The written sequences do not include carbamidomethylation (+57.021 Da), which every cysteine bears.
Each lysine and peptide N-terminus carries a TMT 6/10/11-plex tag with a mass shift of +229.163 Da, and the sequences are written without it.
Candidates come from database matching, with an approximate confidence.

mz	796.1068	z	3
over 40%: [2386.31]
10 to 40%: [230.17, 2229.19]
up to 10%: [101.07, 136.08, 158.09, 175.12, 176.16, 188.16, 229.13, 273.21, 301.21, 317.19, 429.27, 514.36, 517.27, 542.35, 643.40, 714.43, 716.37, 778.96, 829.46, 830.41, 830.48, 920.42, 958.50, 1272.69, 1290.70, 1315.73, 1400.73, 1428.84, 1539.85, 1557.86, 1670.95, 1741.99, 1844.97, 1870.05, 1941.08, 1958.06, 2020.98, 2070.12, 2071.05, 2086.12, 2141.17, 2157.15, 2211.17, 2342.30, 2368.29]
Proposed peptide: AQLTADEIKQNAQAEAAR
Conf.: confident, 99%
Lower-ranked matches: n/a
Calculated monoisotopic mass: 2385.3018 Da | Bond coverage: 15 of 17 | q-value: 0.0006 | From protein: ATP synthase subunit b (atpF, Q0K5M3) | Residues: 83-100 | Organism: Cupriavidus necator | Residues the ladder does not order: E7-I8, K9-Q10
Matched peaks: 101.07 = immonium Q, 158.09 = y1-NH3, 175.12 = y1, 229.13 = y2-NH3, 230.17 = whole tag, 273.21 = a1, 301.21 = b1, 317.19 = y3, 429.27 = b2, 514.36 = a3, 517.27 = y5, 542.35 = b3, 643.40 = b4, 714.43 = b5, 716.37 = y7, 778.96 = b10 2+, 829.46 = b6, 830.41 = y8, 1315.73 = y10, 1539.85 = y12-H2O, 1557.86 = y12, 1670.95 = b11, 1741.99 = b12, 1844.97 = y15, 1870.05 = b13, 1941.08 = b14, 1958.06 = y16, 2070.12 = b15, 2086.12 = y17, 2141.17 = b16, 2386.31 = prec

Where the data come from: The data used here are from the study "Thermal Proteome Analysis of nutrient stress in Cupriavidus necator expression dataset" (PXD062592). Source species: Cupriavidus necator H16. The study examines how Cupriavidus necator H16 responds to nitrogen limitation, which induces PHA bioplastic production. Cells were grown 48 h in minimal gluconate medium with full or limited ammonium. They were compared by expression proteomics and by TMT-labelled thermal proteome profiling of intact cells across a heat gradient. Conditions of this sample: strain: H16; material: cells. Protein digestion was performed with trypsin. The instrument was Q Exactive. Multiply charged fragments may be listed at their singly charged m/z, since the data were charge-deconvoluted.